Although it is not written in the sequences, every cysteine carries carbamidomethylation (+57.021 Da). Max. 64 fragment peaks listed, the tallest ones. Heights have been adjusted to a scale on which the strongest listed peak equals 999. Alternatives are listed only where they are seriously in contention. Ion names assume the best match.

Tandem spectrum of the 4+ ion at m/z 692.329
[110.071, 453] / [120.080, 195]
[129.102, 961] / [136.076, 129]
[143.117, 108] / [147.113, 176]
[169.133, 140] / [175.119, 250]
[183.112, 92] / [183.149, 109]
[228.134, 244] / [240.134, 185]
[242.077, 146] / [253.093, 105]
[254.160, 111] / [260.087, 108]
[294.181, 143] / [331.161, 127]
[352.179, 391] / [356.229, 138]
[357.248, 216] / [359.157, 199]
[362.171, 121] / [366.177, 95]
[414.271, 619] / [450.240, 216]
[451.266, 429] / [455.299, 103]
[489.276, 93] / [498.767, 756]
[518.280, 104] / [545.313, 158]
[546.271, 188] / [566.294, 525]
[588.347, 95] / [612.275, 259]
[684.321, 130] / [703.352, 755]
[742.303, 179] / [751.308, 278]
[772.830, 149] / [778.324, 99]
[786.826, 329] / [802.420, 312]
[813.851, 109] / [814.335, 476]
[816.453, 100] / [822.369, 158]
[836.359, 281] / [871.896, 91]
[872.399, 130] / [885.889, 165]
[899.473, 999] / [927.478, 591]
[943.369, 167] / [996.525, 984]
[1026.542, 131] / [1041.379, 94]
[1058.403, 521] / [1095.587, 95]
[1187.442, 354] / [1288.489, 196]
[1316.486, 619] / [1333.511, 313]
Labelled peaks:
y1 175.12
y3 451.27
y4 566.29
y5 703.35
y5²⁺ 352.18
y6 802.42
y7 899.47
y7²⁺ 450.24
y8 996.53
y8²⁺ 498.77
y9 1095.59
b2 254.16
b5 612.28
b7 814.34
b8 943.37
b9 1058.40
b10 1187.44
b11 1316.49
b13²⁺ 751.31
b14²⁺ 786.83
b15²⁺ 836.36
b16²⁺ 885.89
b9-NH3 1041.38
b13-H2O²⁺ 742.30
a11 1288.49
int GAV 228.13
int HD 253.09
int VPP 294.18
int KGAV 356.23
int HDI 366.18
int PPVHD 546.27
imm H 110.07
imm Y 136.08
Best match: RPNEDSDEDEEKGAVVPPVHDIYR
Confidence: firm, 99%
Elemental formula: C117H180N34O44
Matched intensity: 65%
Backbone bonds with an ion: 17 of 23
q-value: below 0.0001
Protein: Cleavage stimulation factor subunit 3 (CSTF3, Q12996)
Location: 686-709
Organism: Homo sapiens
Precursor neutral mass: 2765.287 Da
Order not fixed by the main ion series: R1-P2, N3-D5, S6-D7, K12-G13, I22-Y23

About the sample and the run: Sample species: Homo sapiens. Experimental condition: strain: HEK293T; material: cells; genotype: overexpression of Flag-tagged Amuc_2172; treatment: bait: Flag-Amuc_2172; extract: anti-Flag immunoprecipitation. The protease used was trypsin. These are HCD spectra acquired on Orbitrap Fusion Lumos.